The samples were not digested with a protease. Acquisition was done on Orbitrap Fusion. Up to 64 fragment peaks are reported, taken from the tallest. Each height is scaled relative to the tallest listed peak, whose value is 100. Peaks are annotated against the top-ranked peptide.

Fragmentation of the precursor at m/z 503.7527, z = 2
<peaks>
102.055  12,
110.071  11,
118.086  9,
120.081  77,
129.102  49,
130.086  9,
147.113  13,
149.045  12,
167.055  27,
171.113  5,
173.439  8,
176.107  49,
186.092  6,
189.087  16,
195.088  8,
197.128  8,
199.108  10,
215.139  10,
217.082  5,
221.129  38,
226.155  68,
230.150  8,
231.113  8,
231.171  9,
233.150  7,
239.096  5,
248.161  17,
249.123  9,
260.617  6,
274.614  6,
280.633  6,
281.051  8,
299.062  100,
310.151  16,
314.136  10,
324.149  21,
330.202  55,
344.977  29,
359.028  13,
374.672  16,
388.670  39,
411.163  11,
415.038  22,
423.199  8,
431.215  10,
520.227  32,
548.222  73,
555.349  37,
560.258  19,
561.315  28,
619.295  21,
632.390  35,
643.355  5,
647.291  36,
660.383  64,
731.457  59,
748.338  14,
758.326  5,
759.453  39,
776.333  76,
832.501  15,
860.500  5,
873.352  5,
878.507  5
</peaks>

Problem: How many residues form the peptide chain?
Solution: The peptide has 9 residues.

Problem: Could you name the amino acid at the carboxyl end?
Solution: It is valine (V).

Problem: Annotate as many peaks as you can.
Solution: 102.06: imm. E | 110.07: imm. H | 118.09: y1 | 189.09: a2 | 217.08: b2 | 231.17: y2 | 274.61: b5++ | 324.15: b6++ | 388.67: b7++ | 411.16: b4 | 423.20: GHVE internal | 431.22: HGHV internal | 520.23: a5 | 548.22: b5 | 619.30: a6 | 647.29: b6 | 748.34: a7 | 758.33: b7-H2O | 776.33: b7

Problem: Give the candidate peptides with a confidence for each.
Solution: SEHGHVEIV [0.99]

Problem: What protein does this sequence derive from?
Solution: KN motif and ankyrin repeat domain-containing protein 1 (KANK1, Q14678), residues 1275 to 1283.

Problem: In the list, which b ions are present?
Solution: b2, b4, b5, b6 and b7.

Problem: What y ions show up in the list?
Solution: y1 and y2.